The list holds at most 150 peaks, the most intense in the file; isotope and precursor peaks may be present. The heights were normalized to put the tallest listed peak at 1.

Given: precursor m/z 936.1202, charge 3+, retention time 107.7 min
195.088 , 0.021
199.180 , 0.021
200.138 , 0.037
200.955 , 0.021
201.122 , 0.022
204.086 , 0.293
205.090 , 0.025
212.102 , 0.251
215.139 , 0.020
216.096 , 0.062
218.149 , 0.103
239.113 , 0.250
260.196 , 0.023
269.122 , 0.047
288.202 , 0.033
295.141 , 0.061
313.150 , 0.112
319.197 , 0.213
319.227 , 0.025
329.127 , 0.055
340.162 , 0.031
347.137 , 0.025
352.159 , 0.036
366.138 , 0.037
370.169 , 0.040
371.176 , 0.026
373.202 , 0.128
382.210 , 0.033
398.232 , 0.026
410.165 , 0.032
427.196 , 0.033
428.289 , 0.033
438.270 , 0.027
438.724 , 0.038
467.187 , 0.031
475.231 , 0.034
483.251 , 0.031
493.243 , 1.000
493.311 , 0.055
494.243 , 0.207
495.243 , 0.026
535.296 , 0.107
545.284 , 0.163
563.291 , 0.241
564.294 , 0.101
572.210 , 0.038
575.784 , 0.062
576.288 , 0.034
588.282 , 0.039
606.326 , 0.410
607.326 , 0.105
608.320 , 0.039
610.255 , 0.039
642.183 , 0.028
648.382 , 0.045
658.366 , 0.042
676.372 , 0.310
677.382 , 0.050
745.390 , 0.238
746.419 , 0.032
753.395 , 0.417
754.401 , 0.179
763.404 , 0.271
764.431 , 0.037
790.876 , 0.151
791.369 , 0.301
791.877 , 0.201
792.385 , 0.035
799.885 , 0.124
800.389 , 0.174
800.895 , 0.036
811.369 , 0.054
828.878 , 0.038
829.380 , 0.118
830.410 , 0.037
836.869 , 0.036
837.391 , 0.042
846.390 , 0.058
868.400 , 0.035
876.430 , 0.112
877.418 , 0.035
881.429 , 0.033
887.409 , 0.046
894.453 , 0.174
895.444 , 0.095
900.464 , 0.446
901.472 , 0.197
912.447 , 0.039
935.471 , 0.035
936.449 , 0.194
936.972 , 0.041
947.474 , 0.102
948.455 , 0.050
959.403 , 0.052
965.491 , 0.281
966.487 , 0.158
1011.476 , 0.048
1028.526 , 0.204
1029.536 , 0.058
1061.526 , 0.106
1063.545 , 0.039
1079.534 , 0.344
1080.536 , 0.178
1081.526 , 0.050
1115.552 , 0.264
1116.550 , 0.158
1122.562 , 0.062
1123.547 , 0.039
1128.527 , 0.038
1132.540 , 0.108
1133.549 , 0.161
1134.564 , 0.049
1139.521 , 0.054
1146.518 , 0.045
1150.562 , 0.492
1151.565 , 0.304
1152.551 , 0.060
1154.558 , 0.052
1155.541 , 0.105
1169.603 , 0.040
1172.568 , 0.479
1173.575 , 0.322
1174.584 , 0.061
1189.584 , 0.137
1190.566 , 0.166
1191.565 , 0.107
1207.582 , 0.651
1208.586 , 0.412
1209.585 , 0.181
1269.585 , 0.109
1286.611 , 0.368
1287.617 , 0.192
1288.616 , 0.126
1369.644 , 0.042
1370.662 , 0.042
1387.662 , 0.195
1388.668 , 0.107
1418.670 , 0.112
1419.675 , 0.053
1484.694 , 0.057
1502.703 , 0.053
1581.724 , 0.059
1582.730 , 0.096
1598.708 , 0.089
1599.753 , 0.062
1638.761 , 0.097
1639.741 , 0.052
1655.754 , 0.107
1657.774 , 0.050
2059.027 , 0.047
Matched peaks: y2 +AK 218.15, y3 +T 319.20, y4 +C[Propionamide] 493.24, y5 +I 606.33, y6 +F 753.40, y7 +F 900.46, y8 +Q 1028.53, y9 +S 1115.55, y10 +G 1172.57, y11 +N 1286.61, y12 +T 1387.66, y14^2 +PN 799.89, b2 +HT 239.11, b6 563.29, b7 +L 676.37, b8 +S 763.40, b8^2 382.21, b9 +M 894.45, b10 +A 965.49, b10^2 483.25, b11 +N 1079.53, b12 +A 1150.56, b12^2 575.78, b13 +G 1207.58, b15 +PN 1418.67, y2-H2O 200.14, y2-NH3 201.12, y4-H2O 475.23, y10-H2O 1154.56, y10-NH3 1155.54, y11-NH3 1269.59, y12-H2O 1369.64, y13-NH3 1484.69, y14-NH3 1581.72, y14-H2O^2 790.88, y14-NH3^2 791.37, y15-NH3 1638.76, b6-H2O 545.28, b7-H2O 658.37, b8-H2O 745.39, b8-H2O^2 373.20, b9-H2O 876.43, b9-H2O^2 438.72, b10-H2O 947.47, b11-H2O 1061.53, b12-H2O 1132.54, b12-NH3 1133.55, b13-H2O 1189.58, b13-NH3 1190.57, b16-NH3 1502.70, b18-NH3^2 837.39, a6 535.30, a7 648.38, a12 1122.56, int. PN 212.10, int. NT 216.10, int. GPN 269.12, int. FF 295.14, int. PNT 313.15, int. C[Propionamide]TA-H2O 329.13, int. NAGP 340.16, int. C[Propionamide]TA 347.14, int. GPNT 370.17, int. PNTN 427.20, y4 iso1 494.24, y4 iso2 495.24, b6 iso1 564.29, b12^2 iso1 576.29, y5 iso1 607.33, y6 iso1 754.40, y14-NH3^2 iso1 791.88, y14-NH3^2 iso2 792.39, y14^2 iso1 800.39, y14^2 iso2 800.90, y7 iso1 901.47, b10 iso1 966.49, y8 iso1 1029.54, b11 iso1 1080.54, y9 iso1 1116.55, b12 iso1 1151.57, y10 iso1 1173.58, y10 iso2 1174.58, b13-NH3 iso1 1191.57, b13 iso1 1208.59, b13 iso2 1209.59, y11 iso1 1287.62, y11 iso2 1288.62, y12 iso1 1388.67, b15 iso1 1419.68, y14-NH3 iso1 1582.73
Matches:
- HTGPGILSMANAGPNTNGSQFFIC[Propionamide]TAK via the M+1 peak - 55%
- HTGPGILSMANAGPN[Deamidated]TNGSQFFIC[Propionamide]TAK - 35%
The extra dalton could be deamidation or an isotope peak.
Protein: Peptidyl-prolyl cis-trans isomerase A (PPIA, P62937)

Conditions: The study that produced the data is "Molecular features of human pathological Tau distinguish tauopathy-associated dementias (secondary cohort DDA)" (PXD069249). Sample source (organism): Homo sapiens. Experimental condition: material: brain tissue, Brodmann area 39; extract: sarkosyl-insoluble fraction; clinical group: corticobasal degeneration. Proteins were proteolysed with trypsin. Peptides were fragmented with HCD and the spectra were recorded on Q Exactive HF.